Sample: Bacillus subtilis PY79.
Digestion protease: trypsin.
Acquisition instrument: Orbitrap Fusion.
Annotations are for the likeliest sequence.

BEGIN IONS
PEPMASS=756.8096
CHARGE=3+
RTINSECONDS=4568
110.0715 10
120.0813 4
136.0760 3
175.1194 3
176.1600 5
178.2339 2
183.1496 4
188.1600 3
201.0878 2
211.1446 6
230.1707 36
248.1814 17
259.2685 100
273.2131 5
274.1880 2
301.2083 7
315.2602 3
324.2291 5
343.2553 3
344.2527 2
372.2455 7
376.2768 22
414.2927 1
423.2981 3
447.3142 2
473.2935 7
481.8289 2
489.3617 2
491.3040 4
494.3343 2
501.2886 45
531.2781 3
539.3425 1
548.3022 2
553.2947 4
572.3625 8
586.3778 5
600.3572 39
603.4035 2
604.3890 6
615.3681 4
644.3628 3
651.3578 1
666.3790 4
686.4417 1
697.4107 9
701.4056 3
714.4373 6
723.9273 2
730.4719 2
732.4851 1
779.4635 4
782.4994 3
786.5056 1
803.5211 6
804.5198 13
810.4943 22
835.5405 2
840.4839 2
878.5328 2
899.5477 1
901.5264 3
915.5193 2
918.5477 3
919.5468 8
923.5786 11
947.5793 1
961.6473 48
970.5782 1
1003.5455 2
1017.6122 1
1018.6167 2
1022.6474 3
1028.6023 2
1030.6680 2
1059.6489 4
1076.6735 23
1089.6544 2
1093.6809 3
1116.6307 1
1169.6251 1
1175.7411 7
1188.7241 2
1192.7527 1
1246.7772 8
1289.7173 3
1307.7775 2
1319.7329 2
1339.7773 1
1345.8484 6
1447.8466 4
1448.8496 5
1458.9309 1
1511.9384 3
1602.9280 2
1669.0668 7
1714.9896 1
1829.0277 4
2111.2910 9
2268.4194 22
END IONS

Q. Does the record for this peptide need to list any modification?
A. Yes. The peptide carries the following: a TMT 6/10/11-plex tag on the N-terminus, deamidation on N11, a TMT 6/10/11-plex tag on K12 and a TMT 6/10/11-plex tag on K15.

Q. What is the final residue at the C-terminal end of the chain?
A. Lysine (K)

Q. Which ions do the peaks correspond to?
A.
183.15 → int. PI-CO
201.09 → int. AE
211.14 → int. PI
230.17 → cleaved tag
273.21 → a1
301.21 → b1
324.23 → int. PII
344.25 → a2
372.25 → b2
376.28 → y1
423.30 → int. VPII
473.29 → a3
491.30 → y2
494.33 → int. PIIVA
501.29 → b3
572.36 → a4
586.38 → y3-H2O
600.36 → b4
604.39 → y3
697.41 → b5
701.41 → int. N[Deamidated]K[TMT6plex]ID
782.50 → a6
786.51 → y10(2+)
810.49 → b6
923.58 → b7
961.65 → y4
1022.65 → b8
1059.65 → y5-NH3
1076.67 → y5
1093.68 → b9
1175.74 → y6
1192.75 → b10
1246.78 → y7
1307.78 → b11
1345.85 → y8
1458.93 → y9
1669.07 → y11
2268.42 → precursor

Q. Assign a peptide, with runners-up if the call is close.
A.
* [TMT6plex]-AAEVPIIVAVN[Deamidated]K[TMT6plex]IDK[TMT6plex] [0.99]

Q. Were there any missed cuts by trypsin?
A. Uncut after K12; total 1.